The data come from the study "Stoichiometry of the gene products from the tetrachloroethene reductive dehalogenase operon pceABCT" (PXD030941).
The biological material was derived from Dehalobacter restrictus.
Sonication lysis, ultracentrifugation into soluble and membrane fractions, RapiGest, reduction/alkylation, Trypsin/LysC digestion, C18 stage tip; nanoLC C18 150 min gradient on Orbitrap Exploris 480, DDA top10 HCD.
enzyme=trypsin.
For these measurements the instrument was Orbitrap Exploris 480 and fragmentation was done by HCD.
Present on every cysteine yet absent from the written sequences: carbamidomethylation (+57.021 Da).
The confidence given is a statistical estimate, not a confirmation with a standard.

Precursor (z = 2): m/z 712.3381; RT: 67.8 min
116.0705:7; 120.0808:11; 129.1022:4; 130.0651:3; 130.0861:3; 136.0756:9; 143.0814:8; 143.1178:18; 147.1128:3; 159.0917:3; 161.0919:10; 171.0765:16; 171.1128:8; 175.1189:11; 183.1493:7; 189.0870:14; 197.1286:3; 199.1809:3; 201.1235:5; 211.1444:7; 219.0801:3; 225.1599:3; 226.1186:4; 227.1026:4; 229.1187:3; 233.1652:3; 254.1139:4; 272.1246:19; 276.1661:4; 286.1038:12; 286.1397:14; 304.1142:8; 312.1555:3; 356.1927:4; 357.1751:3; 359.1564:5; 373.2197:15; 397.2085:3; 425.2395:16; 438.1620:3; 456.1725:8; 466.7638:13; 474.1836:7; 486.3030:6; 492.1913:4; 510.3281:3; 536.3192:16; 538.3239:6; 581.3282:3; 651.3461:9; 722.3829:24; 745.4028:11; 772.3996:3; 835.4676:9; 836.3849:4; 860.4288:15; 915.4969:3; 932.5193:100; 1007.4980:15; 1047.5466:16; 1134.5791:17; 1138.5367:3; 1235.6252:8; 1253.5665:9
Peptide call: GIDMFDCVLPTR (confidence 99%)
Modifications: only the fixed ones
Molecular formula: C61H98N16O19S2
Theoretical neutral mass: 1422.6636 Da
Backbone bonds with an ion: 9 of 11
Protein match: Queuine tRNA-ribosyltransferase (tgt, A0A857DKU6)
Species: Dehalobacter restrictus
Observed mass: 1422.662 Da
Peak annotations:
175.12  y1+
276.17  y2+
373.22  y3+
486.30  y4+
745.40  y6+
860.43  y7+
1007.50  y8+
1138.54  y9+
1253.57  y10+
171.11  b2+
286.14  b3+
356.19  y3-NH3+
143.12  a2+
120.08  Imm-F
Likely also present: STTSDPIADFLTR [z=2] - b2+ 189.09, b5+ 492.19, y4+ 536.32, y5+ 651.35, y6+ 722.38, y7+ 835.47, y8+ 932.52, y9+ 1047.55, y10+ 1134.58, y11+ 1235.63